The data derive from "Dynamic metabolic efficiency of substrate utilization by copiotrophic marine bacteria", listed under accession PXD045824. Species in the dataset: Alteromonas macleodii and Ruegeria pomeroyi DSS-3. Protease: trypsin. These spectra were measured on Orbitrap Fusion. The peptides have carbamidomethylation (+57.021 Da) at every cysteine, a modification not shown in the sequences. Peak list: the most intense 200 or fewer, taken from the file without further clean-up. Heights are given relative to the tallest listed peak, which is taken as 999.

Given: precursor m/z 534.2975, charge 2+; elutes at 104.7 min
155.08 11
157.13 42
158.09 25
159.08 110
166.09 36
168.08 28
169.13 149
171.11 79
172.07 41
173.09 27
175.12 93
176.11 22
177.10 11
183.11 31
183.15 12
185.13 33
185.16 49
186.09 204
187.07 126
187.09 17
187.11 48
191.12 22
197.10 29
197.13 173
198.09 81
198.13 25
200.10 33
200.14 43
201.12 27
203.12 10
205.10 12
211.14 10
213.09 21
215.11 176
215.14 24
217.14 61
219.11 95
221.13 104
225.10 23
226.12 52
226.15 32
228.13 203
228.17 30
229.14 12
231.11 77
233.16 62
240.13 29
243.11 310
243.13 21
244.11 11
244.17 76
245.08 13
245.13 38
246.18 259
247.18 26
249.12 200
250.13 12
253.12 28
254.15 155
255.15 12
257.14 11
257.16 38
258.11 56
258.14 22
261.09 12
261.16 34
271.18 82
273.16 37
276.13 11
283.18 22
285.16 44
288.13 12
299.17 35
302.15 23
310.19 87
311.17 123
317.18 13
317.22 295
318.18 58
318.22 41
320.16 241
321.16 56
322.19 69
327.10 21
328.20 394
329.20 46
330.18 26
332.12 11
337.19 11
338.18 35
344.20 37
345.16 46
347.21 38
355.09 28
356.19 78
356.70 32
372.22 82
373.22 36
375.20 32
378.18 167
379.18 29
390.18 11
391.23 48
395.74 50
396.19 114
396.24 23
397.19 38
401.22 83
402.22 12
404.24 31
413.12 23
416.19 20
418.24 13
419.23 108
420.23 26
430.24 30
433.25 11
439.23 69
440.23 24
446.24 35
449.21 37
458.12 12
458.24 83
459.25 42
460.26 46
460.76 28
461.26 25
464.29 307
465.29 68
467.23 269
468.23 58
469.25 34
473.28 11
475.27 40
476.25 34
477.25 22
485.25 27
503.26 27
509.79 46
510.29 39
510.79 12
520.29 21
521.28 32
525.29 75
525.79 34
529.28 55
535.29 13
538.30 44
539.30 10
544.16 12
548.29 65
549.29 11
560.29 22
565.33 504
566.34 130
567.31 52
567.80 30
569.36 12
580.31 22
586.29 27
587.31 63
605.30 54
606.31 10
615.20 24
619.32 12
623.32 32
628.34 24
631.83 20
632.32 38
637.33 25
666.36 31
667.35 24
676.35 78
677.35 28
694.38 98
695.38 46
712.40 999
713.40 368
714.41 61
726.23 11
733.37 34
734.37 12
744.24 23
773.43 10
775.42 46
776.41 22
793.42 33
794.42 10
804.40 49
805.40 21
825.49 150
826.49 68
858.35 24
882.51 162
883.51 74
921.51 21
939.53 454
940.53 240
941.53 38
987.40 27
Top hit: GAGGLFTFAVK
How sure: 99%
Molecular formula: C51H78N12O13
Matched intensity: 56%
Bond coverage: 8 of 10
Protein's organism: Ruegeria pomeroyi
Order taken from the database: G1-A2, V10-K11
Assigned peaks:
158.09,a3
168.08,b3-H2O
186.09,b3
187.09,b3 M+1
215.11,a4
225.10,b4-H2O
228.13,GGL internal
228.17,y2-H2O
229.14,GGL internal M+1
243.11,b4
244.11,b4 M+1
246.18,y2
247.18,y2 M+1
299.17,AGGL internal
302.15,TFA-H2O internal
317.22,y3
318.18,GLF internal
318.22,y3 M+1
320.16,TFA internal
321.16,TFA internal M+1
328.20,a5
329.20,a5 M+1
338.18,b5-H2O
356.19,b5
356.70,y6++
375.20,GGLF internal
378.18,FTF-H2O internal
379.18,FTF-H2O internal M+1
396.19,FTF internal
397.19,FTF internal M+1
404.24,y7-H2O++
419.23,GLFT internal
420.23,GLFT internal M+1
433.25,y8-NH3++
464.29,y4
465.29,y4 M+1
467.23,FTFA internal
468.23,FTFA internal M+1
475.27,a6
485.25,b6-H2O
503.26,b6
525.29,parent-H2O++
525.79,parent-H2O++ M+1
565.33,y5
586.29,b7-H2O
712.40,y6
713.40,y6 M+1
714.41,y6 M+2
733.37,b8-H2O
734.37,b8-H2O M+1
804.40,b9-H2O
805.40,b9-H2O M+1
825.49,y7
826.49,y7 M+1
882.51,y8
883.51,y8 M+1
921.51,y9-H2O
939.53,y9
940.53,y9 M+1
941.53,y9 M+2